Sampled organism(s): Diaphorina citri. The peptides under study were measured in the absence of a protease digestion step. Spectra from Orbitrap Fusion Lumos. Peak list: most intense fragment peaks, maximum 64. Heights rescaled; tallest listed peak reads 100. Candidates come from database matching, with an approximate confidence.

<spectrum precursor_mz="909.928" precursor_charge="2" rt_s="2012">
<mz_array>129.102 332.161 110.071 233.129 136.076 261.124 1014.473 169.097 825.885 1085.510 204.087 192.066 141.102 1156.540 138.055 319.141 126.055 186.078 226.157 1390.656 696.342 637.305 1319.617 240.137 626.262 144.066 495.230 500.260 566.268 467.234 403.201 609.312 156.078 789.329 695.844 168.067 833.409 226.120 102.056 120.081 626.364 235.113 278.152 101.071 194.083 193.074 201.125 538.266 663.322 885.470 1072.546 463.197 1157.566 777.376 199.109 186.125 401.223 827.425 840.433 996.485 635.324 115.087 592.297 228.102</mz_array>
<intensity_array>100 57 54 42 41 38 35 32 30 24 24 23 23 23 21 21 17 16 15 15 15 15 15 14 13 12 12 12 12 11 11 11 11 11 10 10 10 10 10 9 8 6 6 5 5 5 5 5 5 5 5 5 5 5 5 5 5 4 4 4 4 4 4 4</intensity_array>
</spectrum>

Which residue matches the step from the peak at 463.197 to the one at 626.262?
The peaks are 163.065 apart, matching tyrosine (Y) with residue mass 163.063.

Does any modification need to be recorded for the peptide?
No modification to report.

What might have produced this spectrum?
1) PAPYAYAAPKYYGSHY (confidence 0.99)

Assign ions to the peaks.
319.14: y2, 463.20: y4, 626.26: y5, 789.33: y6, 1014.47: y8, 1085.51: y9, 1156.54: y10, 1319.62: y11, 1390.66: y12, 695.84: y12 2+, 777.38: y13 2+, 825.89: y14 2+, 169.10: b2, 500.26: b5, 663.32: b6, 141.10: a2, 635.32: a6, 240.14: int. AAP, 332.16: int. APY, 403.20: int. APYA, 495.23: int. PYAY, 566.27: int. PYAYA, 609.31: int. PKYYG, 637.31: int. PYAYAA, 696.34: int. PKYYGS, 110.07: imm(H), 136.08: imm(Y)

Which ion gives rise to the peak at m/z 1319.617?
m/z 1319.617 is labelled y11, which refers to the last 11 residues (YAAPKYYGSHY), charge 1+.

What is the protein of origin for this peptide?
Uncharacterized protein LOC103512796 (LOC103512796, A0A1S4EG08), residues 166 to 181 (not unique: other genes encoding it, 2).

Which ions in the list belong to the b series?
b2, b5 and b6.

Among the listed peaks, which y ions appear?
y2, y4, y5, y6, y8, y9, y10, y11, y12, y13 and y14.